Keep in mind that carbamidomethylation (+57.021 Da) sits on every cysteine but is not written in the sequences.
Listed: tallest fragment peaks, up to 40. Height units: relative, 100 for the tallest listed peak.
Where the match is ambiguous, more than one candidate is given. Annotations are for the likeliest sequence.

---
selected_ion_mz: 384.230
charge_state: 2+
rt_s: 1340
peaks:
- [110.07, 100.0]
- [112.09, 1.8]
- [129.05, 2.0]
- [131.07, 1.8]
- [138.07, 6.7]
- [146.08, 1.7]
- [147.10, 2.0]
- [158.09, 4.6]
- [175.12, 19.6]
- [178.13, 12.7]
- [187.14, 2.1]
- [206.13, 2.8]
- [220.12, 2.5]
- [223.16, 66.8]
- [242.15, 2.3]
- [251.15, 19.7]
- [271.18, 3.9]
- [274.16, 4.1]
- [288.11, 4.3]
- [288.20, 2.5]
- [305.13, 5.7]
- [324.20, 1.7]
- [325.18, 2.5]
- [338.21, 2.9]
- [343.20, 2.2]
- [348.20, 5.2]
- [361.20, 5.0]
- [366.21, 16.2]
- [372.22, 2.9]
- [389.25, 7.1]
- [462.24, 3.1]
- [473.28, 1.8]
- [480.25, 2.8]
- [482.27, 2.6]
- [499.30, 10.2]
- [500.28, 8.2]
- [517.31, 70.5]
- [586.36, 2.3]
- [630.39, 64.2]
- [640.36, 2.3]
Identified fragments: 110.07 immonium H | 112.09 immonium R-NH3 | 158.09 y1-NH3 | 175.12 y1 | 271.18 y2-NH3 | 288.20 y2 | 343.20 internal-VVSG | 462.24 b5-H2O | 480.25 b5 | 630.39 y6
Shortlist:
#1 HVVSGLR | 75%
#2 HSAAILR | 5%
#3 anything else | 20%
Different peptides fit this precursor.
Precursor neutral mass: 766.445 Da

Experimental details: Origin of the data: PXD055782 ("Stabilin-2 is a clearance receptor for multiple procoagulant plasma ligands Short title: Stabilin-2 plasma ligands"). Species sampled: Homo sapiens. The study looks for plasma proteins cleared by the receptor stabilin-2, whose damaging variants are linked to venous thrombosis. Cells stably expressing stabilin-2 fused to TurboID were incubated with human plasma and biotin. Biotinylated proteins from endocytic vesicles were purified on streptavidin and identified by mass spectrometry to find stabilin-2 specific ligands. Sample details: material: cultured cells incubated with human plasma; treatment: human plasma and biotin (TurboID proximity labeling); extract: streptavidin pull-down of biotinylated proteins. Proteins were subjected to digestion with trypsin. Fragment spectra were generated by HCD and measured on Q Exactive.